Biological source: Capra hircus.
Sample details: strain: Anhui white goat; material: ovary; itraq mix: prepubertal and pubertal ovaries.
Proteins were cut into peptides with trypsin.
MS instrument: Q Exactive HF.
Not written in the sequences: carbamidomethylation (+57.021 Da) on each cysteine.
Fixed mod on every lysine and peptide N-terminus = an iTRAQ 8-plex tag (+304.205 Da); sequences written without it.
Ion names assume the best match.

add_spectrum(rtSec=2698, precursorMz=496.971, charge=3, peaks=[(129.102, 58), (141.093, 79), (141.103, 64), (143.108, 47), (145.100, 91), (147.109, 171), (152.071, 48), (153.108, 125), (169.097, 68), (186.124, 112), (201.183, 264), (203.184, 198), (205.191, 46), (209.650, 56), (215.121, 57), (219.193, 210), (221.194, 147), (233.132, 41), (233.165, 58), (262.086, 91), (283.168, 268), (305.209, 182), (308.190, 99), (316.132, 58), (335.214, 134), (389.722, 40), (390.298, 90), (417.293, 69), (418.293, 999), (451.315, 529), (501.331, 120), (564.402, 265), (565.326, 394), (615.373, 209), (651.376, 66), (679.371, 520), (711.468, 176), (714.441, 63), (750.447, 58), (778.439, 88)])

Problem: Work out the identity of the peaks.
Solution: y1 (451.315) | y2 (564.402) | y3 (711.468) | b1 (418.293) | b2 (565.326) | b3 (679.371) | b4 (778.439) | b2-CH4SO (501.331) | b3-CH4SO (615.373) | b4-CH4SO (714.441) | a1 (390.298) | a3 (651.376) | a4 (750.447) | int M[Oxidation]N (262.086) | tag ion (305.209)

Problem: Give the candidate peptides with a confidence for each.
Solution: LM[Oxidation]NVFLK
Confidence: 99%

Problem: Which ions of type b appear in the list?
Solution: b1, b2, b3 and b4.